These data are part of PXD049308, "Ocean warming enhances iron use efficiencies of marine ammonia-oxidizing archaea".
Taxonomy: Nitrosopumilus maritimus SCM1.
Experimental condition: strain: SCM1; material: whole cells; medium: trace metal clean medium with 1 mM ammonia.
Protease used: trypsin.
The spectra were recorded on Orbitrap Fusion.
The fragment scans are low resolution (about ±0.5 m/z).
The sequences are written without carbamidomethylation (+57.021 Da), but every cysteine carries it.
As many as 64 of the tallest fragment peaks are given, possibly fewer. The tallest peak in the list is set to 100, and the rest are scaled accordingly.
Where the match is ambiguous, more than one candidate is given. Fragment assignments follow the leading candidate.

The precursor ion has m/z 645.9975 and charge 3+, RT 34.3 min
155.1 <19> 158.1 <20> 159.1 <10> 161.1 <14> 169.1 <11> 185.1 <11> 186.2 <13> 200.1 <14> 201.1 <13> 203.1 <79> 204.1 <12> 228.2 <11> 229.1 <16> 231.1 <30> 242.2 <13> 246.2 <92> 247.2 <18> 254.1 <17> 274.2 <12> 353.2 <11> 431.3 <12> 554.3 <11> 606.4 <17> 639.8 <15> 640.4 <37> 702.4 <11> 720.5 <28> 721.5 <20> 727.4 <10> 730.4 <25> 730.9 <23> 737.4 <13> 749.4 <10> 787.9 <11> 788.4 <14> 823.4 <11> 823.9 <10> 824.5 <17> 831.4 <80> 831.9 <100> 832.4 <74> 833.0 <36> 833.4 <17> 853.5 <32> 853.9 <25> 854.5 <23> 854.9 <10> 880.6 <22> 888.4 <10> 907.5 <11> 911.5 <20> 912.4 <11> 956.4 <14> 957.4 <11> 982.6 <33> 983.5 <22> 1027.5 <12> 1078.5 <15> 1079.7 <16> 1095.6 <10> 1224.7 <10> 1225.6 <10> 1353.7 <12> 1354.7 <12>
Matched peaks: 246.2 = y2 +VK; 431.3 = y4 +GK; 824.5 = y7 +DYD; 911.5 = y8 +S; 982.6 = y9 +A; 1095.6 = y10 +L; 1224.7 = y11 +E; 1353.7 = y12 +E; 853.5 = y16^2; 231.1 = b2 +MV; 228.2 = y2-H2O; 823.4 = b8-H2O; 203.1 = a2; 912.4 = y8 iso1; 983.5 = y9 iso1; 1354.7 = y12 iso1
Hits:
1. MVGPVVEELASDYDGKVK, 99%
Modifications: none; Elemental formula: C85H138N20O29S; Theoretical neutral mass: 1934.9659 Da; Error: +2.4 ppm; Share of listed intensity explained: 30%; Bond coverage: 9 of 17; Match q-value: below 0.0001; Protein's organism: Nitrosopumilus maritimus